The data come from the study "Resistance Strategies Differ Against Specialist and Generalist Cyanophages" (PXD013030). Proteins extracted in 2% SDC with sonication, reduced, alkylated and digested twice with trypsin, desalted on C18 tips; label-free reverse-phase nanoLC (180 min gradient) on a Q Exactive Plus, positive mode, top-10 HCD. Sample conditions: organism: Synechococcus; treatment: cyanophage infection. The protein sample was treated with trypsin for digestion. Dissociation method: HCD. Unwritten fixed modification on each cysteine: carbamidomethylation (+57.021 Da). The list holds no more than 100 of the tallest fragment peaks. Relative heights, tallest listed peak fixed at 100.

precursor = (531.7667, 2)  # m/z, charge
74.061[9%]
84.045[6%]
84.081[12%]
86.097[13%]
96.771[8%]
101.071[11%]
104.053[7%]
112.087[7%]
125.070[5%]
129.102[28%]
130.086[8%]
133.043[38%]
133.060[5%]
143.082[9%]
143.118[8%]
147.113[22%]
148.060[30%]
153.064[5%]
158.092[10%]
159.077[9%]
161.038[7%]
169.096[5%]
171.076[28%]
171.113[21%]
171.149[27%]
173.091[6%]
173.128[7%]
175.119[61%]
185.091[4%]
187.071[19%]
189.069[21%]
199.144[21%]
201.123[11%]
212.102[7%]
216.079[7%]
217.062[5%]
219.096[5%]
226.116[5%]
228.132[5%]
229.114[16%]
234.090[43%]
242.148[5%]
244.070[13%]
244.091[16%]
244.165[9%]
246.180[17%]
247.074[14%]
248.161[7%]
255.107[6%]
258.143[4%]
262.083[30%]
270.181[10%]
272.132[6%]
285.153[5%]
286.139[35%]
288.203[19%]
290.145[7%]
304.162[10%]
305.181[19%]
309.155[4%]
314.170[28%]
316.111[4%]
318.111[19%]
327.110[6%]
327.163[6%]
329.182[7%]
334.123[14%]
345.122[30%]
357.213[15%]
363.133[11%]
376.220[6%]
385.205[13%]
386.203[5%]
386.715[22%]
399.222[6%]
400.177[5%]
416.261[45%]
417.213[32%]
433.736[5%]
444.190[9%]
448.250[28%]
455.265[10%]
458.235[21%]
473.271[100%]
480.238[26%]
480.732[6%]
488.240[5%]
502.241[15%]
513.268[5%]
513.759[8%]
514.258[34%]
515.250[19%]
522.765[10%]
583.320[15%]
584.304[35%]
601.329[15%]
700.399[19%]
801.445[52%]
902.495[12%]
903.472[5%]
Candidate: CTTVQPAGTK
Confidence in the match: 99%
Molecular formula: C43H75N13O16S | Error: +1.2 ppm | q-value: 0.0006 | Precursor neutral mass: 1061.519 Da
Labelled peaks: 74.061 -> Imm-T, 84.045 -> Imm-Q-NH3, 84.081 -> Imm-K-NH3, 101.071 -> Imm-Q, 129.102 -> y(1)-H2O, 130.086 -> y(1)-NH3, 133.043 -> a(1), 147.113 -> y(1), 226.116 -> internal PAG, 228.132 -> y(5)-H2O²⁺, 234.090 -> a(2), 248.161 -> y(2), 262.083 -> b(2), 305.181 -> y(3), 327.163 -> internal PAGT, 329.182 -> internal TVQ, 345.122 -> b(3)-H2O, 363.133 -> b(3), 376.220 -> y(4), 444.190 -> b(4)-H2O, 455.265 -> y(5)-H2O, 473.271 -> y(5), 522.765 -> precursor-H2O²⁺, 583.320 -> y(6)-H2O, 584.304 -> y(6)-NH3, 601.329 -> y(6), 700.399 -> y(7), 801.445 -> y(8), 902.495 -> y(9)